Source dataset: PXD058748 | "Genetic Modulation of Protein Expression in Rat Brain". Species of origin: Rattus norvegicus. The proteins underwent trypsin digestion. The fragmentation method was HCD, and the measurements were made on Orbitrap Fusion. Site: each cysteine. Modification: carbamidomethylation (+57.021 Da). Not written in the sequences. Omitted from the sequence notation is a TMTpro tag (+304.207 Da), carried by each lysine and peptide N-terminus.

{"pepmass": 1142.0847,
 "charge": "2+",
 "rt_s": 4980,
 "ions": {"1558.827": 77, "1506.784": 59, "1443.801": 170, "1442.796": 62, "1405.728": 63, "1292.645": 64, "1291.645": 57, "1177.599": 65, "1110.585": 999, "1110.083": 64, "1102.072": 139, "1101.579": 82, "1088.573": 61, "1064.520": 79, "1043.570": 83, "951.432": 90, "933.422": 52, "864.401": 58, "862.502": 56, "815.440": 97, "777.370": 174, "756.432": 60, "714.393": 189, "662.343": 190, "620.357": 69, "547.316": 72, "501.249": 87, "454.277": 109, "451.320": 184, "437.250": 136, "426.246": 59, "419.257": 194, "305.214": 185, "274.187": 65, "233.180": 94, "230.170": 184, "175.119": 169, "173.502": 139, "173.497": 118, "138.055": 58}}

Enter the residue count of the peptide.
17 residues in total.

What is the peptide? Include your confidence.
NQDDSSLLNLTPYPM(+15.99)VR
Confidence: 0.99

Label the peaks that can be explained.
  175.119 y1
  274.187 y2
  419.257 b1
  547.316 b2
  662.343 b3
  777.370 b4
  864.401 b5
  951.432 b6
  1064.520 b7
  1177.599 b8
  1291.645 b9
  454.277 y4-CH4SO
  501.249 y4-NH3
  714.393 y6-CH4SO
  815.440 y7-CH4SO
  1442.796 y13-CH4SO
  933.422 b6-H2O
  1110.083 prec-CH4SO²⁺
  305.214 intact tag
  1292.645 b9 13C

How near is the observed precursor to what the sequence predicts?
We calculate m/z 1142.0841, so the error is +0.5 ppm.